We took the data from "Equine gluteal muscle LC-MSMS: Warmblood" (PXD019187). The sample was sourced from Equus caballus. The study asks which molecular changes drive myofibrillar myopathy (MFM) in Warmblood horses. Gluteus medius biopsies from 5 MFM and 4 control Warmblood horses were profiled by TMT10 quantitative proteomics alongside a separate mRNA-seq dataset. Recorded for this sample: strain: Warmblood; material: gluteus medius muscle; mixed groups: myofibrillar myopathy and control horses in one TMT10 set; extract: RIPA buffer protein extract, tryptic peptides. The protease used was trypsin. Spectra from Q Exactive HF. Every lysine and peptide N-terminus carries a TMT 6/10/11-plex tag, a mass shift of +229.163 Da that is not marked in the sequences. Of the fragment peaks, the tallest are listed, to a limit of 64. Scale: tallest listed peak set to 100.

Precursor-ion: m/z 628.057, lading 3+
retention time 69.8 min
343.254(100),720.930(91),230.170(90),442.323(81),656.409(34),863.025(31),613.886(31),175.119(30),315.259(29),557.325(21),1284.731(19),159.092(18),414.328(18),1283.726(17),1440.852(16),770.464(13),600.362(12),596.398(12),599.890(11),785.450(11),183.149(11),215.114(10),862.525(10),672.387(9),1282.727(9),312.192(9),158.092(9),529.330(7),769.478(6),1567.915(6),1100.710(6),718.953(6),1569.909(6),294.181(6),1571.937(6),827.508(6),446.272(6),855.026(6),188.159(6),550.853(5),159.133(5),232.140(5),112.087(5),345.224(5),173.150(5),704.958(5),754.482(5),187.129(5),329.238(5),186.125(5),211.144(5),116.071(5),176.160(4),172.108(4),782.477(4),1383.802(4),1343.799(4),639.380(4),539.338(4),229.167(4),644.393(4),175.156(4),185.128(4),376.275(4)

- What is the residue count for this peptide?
  Residues: 13.

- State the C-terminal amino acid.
  Arginine (R).

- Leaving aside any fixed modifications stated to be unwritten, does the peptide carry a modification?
  No modification to report.

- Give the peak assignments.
  imm R-17 112.09, y1-17 158.09, imm W 159.09, y1 175.12, int. PI-28 183.15, int. PI 211.14, y2-17 215.11, intact tag 230.17, y2 232.14, int. PIT-18 294.18, int. PIT 312.19, a1 315.26, b1 343.25, y3 345.22, a2 414.33, b2 442.32, y4 446.27, y8^2 550.85, b4 596.40, b7^2 613.89, y6-17 639.38, y6 656.41, b9^2 718.95, y11^2 720.93, a5 754.48, b10^2 769.48, y12^2 770.46, b5 782.48, int. PGWSK 785.45, y10 1343.80, y11 1440.85

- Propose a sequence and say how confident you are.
  LVPGWSKPITIGR [99%]

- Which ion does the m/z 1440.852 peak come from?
  m/z 1440.852 = y11; the last 11 residues (PGWSKPITIGR), charge 1+.